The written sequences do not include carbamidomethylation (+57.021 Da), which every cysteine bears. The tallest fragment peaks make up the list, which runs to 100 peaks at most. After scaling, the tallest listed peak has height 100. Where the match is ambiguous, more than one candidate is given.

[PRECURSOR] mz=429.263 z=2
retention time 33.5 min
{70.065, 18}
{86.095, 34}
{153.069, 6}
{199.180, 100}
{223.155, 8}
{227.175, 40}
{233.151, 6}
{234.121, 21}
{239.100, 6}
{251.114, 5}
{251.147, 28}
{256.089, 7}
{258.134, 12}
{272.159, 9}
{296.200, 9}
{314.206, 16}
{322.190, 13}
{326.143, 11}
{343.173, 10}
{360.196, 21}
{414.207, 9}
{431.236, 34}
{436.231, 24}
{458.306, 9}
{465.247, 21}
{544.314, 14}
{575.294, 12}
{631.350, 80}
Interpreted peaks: 360.196 [y3 +GQR] | 431.236 [y4 +A] | 544.314 [y5 +L] | 631.350 [y6 +S] | 227.175 [b2 +LL] | 314.206 [b3 +S] | 343.173 [y3-NH3] | 414.207 [y4-NH3] | 296.200 [b3-H2O] | 199.180 [a2] | 272.159 [int SLA] | 86.095 [immonium L/I]
Sequence: LLSLAGQR
Estimated confidence: 98%
Modifications: none | Chemical formula: C37H68N12O11 | Theoretical neutral mass: 856.5131 Da | Cleavages seen: 4 of 7 | Stretches of unproven order: G6-R8

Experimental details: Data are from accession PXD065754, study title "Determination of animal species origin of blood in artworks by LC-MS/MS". Recorded for this sample: extract: tryptic peptide digest. Enzyme: trypsin. Data acquired on timsTOF HT.